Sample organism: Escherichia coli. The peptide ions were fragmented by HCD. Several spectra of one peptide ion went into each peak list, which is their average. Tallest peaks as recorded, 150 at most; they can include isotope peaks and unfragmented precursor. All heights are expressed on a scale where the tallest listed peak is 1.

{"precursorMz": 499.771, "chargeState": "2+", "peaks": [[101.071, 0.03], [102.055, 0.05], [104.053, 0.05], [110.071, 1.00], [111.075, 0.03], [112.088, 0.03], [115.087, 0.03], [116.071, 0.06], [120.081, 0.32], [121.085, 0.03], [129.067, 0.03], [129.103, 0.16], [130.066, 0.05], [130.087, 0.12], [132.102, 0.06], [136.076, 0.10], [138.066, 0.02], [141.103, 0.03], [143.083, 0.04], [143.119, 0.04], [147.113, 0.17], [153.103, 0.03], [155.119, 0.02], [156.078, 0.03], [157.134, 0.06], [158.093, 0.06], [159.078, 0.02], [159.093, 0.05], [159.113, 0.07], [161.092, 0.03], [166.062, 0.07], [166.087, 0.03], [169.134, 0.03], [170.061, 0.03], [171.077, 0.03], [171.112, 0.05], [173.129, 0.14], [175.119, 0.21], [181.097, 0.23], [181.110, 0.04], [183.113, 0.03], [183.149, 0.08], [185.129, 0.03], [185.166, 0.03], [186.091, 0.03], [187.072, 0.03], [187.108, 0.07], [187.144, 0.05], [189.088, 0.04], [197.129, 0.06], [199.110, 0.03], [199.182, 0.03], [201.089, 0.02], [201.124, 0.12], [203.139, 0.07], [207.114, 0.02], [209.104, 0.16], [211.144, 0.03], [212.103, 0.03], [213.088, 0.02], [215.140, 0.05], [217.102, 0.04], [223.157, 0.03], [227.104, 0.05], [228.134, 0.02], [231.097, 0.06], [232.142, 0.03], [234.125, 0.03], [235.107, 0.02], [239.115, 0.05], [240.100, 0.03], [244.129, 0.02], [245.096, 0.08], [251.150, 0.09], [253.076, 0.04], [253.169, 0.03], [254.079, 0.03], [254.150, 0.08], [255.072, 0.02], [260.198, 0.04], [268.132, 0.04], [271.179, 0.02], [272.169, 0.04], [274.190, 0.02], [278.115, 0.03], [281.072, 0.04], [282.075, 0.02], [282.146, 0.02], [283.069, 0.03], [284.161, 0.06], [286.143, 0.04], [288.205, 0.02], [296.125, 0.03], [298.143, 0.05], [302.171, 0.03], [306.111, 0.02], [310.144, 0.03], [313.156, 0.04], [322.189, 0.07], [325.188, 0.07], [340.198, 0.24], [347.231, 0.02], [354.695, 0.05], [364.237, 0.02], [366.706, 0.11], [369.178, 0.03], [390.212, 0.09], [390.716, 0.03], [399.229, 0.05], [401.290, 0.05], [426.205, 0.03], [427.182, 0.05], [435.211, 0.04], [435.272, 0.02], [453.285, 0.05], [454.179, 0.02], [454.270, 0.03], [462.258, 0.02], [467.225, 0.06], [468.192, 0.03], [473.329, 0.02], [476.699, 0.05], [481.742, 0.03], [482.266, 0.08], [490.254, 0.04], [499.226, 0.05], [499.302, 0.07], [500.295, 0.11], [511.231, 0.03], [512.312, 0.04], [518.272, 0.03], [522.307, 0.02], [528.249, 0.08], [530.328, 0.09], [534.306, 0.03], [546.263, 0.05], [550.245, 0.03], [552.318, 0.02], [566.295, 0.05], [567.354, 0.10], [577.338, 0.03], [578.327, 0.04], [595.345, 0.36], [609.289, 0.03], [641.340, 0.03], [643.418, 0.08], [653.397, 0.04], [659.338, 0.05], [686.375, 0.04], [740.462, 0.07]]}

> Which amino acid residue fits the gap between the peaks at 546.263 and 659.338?
Measured gap 113.075 versus residue mass 113.084: a match to leucine or isoleucine (L/I).

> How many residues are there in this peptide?
The peptide is 9 residues long.

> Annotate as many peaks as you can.
132.10  y1 +L
203.14  y2 +A
340.20  y3 +H
453.29  y4 +I
653.40  y6 +SL
245.10  b2 +M(ox)P
546.26  b5 +TSL
659.34  b6 +I
185.13  y2-H2O
322.19  y3-H2O
435.27  y4-H2O
181.10  b2-CH4SO
282.15  b3-CH4SO
369.18  b4-CH4SO
482.27  b5-CH4SO
528.25  b5-H2O
595.35  b6-CH4SO
641.34  b6-H2O
217.10  a2
518.27  a5
268.13  internal-PTS-H2O
284.16  internal-TSL-H2O
286.14  internal-PTS
302.17  internal-TSL
364.24  internal-LIH
399.23  internal-PTSL
512.31  internal-PTSLI
104.05  imm M
110.07  imm H
111.08  imm H M+1

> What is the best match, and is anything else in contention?
M(ox)PTSLIHAL, probability 0.99

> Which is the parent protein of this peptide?
Fumarate hydratase class II (fumC, P05042), residues 40 to 48.

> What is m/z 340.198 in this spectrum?
That's y3 at m/z 340.198, in other words the last 3 residues (HAL), charge 1+.

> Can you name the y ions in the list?
y1, y2, y3, y4 and y6.